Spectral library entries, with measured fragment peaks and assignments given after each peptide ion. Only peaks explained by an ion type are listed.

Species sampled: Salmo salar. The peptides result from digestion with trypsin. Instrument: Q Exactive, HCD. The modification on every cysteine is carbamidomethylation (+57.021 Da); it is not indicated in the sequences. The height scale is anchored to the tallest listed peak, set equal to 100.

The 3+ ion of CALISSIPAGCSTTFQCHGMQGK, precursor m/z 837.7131
129.102,3.1% "y1-H2O"
133.043,10.1% "a1"
141.102,6.6% "int(PA-CO)"
169.097,5.1% "int(PA)"
173.128,3.5% "int(IS-CO)"
199.180,5.2% "int(LI-CO)"
201.123,3.1% "int(IS)"
204.080,39.3% "a2"
204.134,5.5% "y2"
226.119,6.3% "int(PAG)"
227.175,3.7% "int(LI)"
232.075,65.2% "b2"
270.145,12.5% "int(ISS-H2O)"
288.155,2.7% "int(ISS)"
314.182,3.2% "y3-H2O"
315.166,2.6% "y3-NH3"
317.164,5.1% "a3"
327.149,2.8% "b3-H2O"
332.194,4.9% "y3"
345.159,100.0% "b3"
386.149,5.1% "int(PAGC)"
430.248,4.8% "a4"
458.243,5.2% "b4"
463.233,2.1% "y4"
520.255,8.4% "y5"
527.263,3.2% "b5-H2O"
614.296,2.4% "b6-H2O"
657.318,6.1% "y6"
799.825,5.5% "y14++"
817.348,4.4% "y7"
835.349,3.2% "y15++"
874.869,3.6% "y16-H2O++"
875.370,4.5% "y16-NH3++"
883.875,42.3% "y16++"
940.413,2.3% "y17++"
940.913,4.5% "y17++ isotope"
945.394,3.6% "y8"
1027.442,2.3% "y19++"
1092.468,4.0% "y9"
1193.510,4.4% "y10"
1294.548,2.0% "y11"
1381.594,3.8% "y12"
Confidence in the match: secure, 99%

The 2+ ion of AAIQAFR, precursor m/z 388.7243
101.071,4.7% "Q immonium"
115.087,46.8% "a2"
120.081,14.9% "F immonium"
143.081,29.2% "b2"
157.134,17.3% "int(AI-CO)"
158.092,8.9% "y1-NH3"
175.119,40.8% "y1"
185.128,3.3% "int(AI)"
200.103,3.4% "int(QA)"
242.150,14.7% "int(IQ)"
256.165,3.0% "b3"
305.160,13.7% "y2-NH3"
313.188,4.2% "int(AIQ)"
322.186,10.7% "y2"
376.196,7.2% "y3-NH3"
393.224,65.5% "y3"
503.274,16.4% "y4-H2O"
504.256,28.7% "y4-NH3"
521.284,100.0% "y4"
634.368,42.0% "y5"
705.400,7.0% "y6"
Confidence in the match: secure, 99%

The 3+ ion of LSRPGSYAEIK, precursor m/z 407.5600
102.055,16.4% "E immonium"
129.102,100.0% "y1-H2O"
130.086,44.8% "y1-NH3"
136.076,56.2% "Y immonium"
147.113,84.1% "y1"
155.082,6.3% "int(PG)"
173.128,58.3% "a2"
201.087,11.3% "int(AE)"
201.124,13.3% "b2"
235.108,3.7% "int(YA)"
242.186,8.7% "y2-H2O"
244.140,12.7% "int(SR)"
260.197,66.2% "y2"
357.223,5.7% "b3"
371.230,10.4% "y3-H2O"
389.241,4.3% "y3"
460.279,13.7% "y4"
511.298,9.6% "b5"
545.289,9.5% "y10-H2O++"
554.293,80.3% "y10++"
570.333,4.5% "a6"
580.322,7.3% "b6-H2O"
598.334,10.3% "b6"
864.442,11.1% "y8"
933.473,5.0% "a9"
961.472,11.5% "b9"
Confidence in the match: secure, 99%

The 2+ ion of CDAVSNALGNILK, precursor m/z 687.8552
129.102,4.3% "y1-H2O"
130.086,4.9% "y1-NH3"
133.043,13.5% "a1"
147.113,8.9% "y1"
187.072,2.1% "int(DA)"
202.082,2.1% "int(SN)"
228.135,1.4% "int(NI)"
248.071,5.8% "a2"
258.055,4.3% "b2-H2O"
258.145,2.0% "int(AVS)"
260.197,10.3% "y2"
273.119,4.8% "int(SNA)"
276.065,56.0% "b2"
285.156,6.9% "int(LGN)"
319.107,4.8% "a3"
329.092,3.1% "b3-H2O"
347.102,100.0% "b3"
372.188,1.8% "int(AVSN)"
373.280,2.7% "y3"
398.241,1.8% "int(LGNI)"
418.176,7.0% "a4"
446.171,5.9% "b4"
487.325,4.2% "y4"
544.346,15.9% "y5"
657.427,9.4% "y6"
701.257,2.9% "b7-NH3"
728.467,7.6% "y7"
842.510,9.4% "y8"
912.509,2.7% "y9-NH3"
929.542,41.5% "y9"
1028.609,9.4% "y10"
1099.657,6.0% "y11"
Confidence in the match: secure, 99%

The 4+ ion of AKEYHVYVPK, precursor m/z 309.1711
101.107,3.4% "K immonium"
102.055,1.9% "E immonium"
110.072,12.9% "H immonium"
122.587,15.3% "y2++"
129.102,67.5% "y1-H2O"
130.086,33.3% "y1-NH3"
136.076,100.0% "Y immonium"
147.113,42.3% "y1"
200.139,5.4% "b2"
226.154,18.2% "y2-H2O"
227.138,2.6% "y2-NH3"
237.135,2.9% "int(HV)"
244.165,72.5% "y2"
301.128,4.5% "int(YH)"
315.155,35.4% "b5++"
364.690,13.5% "b6++"
400.197,3.7% "int(YHV)"
412.159,4.0% "int(EYH-H2O)"
430.172,11.8% "int(EYH)"
446.225,2.3% "b7++"
529.238,7.0% "int(EYHV)"
558.265,2.8% "int(KEYH)"
601.307,4.7% "a5"
611.293,3.7% "b5-H2O"
629.304,40.8% "b5"
700.376,2.9% "a6"
728.370,18.5% "b6"
Confidence in the match: secure, 99%

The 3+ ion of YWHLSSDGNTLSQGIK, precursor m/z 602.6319
101.071,7.0% "Q immonium"
110.072,44.5% "H immonium"
129.102,32.3% "y1-H2O"
130.086,27.0% "y1-NH3"
136.076,66.7% "Y immonium"
147.113,48.8% "y1"
159.092,15.8% "W immonium"
173.128,6.1% "int(LS-CO)"
187.144,20.5% "int(TL-CO)"
188.103,4.8% "int(NT-CO)"
201.123,6.6% "int(LS)"
215.139,15.3% "int(TL)"
216.098,34.5% "int(NT)"
223.155,14.8% "int(HL-CO)"
251.150,28.0% "int(HL)"
260.197,11.8% "y2"
273.119,24.2% "int(GNT)"
317.218,25.3% "y3"
322.154,15.6% "a2"
324.144,9.5% "int(WH)"
350.150,5.6% "b2"
364.717,9.2% "y7-H2O++"
386.201,10.1% "int(GNTL)"
428.249,11.1% "y4-NH3"
437.228,6.7% "int(WHL)"
445.276,10.6% "y4"
487.208,40.2% "b3"
532.308,100.0% "y5"
600.292,10.1% "b4"
645.392,37.6% "y6"
687.325,5.4% "b5"
746.444,17.4% "y7"
889.380,6.1% "b7"
946.401,7.3% "b8"
1060.438,5.3% "b9"
Confidence in the match: secure, 99%